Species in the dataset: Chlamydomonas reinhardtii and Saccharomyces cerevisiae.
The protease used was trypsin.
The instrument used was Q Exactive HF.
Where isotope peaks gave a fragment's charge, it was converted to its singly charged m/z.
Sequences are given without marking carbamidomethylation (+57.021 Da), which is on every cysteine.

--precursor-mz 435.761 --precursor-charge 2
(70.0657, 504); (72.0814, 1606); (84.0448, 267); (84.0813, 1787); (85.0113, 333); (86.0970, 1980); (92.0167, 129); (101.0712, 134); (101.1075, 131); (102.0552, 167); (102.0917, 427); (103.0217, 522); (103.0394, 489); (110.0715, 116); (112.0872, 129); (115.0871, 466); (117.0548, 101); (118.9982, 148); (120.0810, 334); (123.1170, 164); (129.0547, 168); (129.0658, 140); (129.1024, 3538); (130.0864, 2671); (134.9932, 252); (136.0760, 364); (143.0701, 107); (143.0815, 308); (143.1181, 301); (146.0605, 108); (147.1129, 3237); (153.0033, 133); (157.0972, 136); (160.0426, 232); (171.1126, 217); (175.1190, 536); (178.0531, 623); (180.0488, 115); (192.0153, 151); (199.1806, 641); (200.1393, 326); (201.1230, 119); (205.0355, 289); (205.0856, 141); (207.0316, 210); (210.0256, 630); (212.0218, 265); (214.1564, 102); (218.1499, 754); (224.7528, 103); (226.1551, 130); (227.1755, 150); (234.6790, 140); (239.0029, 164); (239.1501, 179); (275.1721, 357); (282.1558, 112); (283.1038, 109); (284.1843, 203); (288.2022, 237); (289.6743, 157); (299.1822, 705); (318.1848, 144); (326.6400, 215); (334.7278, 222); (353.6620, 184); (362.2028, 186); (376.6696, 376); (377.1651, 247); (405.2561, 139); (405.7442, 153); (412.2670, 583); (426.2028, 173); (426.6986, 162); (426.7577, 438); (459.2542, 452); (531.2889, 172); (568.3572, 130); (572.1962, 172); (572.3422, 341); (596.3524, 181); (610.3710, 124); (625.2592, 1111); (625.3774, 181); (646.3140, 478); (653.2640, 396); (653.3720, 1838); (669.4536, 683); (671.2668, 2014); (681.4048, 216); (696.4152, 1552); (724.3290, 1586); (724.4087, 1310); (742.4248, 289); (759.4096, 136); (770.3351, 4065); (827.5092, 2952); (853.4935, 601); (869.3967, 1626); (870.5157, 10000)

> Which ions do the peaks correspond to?
y1 +K 147.1129, y2 +A 218.1499, y3 +G 275.1721, y4 +S 362.2028, y5 +P 459.2542, y6 +L 572.3422, b1 +[Carbamyl]-V 143.0815, b2 +R 299.1822, b3 +L 412.2670, b5 +PS 596.3524, b6 +G 653.3720, b7 +A 724.4087, y1-H2O 129.1024, y1-NH3 130.0864, y2-H2O 200.1393, y2-NH3 201.1230, b2-NH3 282.1558, b5-H2O^2+ 289.6743, b6-H2O^2+ 318.1848, a1 115.0871, a5 568.3572, a6 625.3774, a7 696.4152, parent-H2O^2+ 426.7577, parent 870.5157, immonium P 70.0657, immonium V 72.0814, immonium K-NH3 84.0813, immonium L/I 86.0970, immonium K 101.1075, immonium R-NH3 112.0872

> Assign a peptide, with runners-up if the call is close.
[Carbamyl]-VRLPSGAK
Estimated confidence: 85%

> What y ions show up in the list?
y1, y2, y3, y4, y5 and y6.

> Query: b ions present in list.
b1, b2, b3, b5, b6 and b7.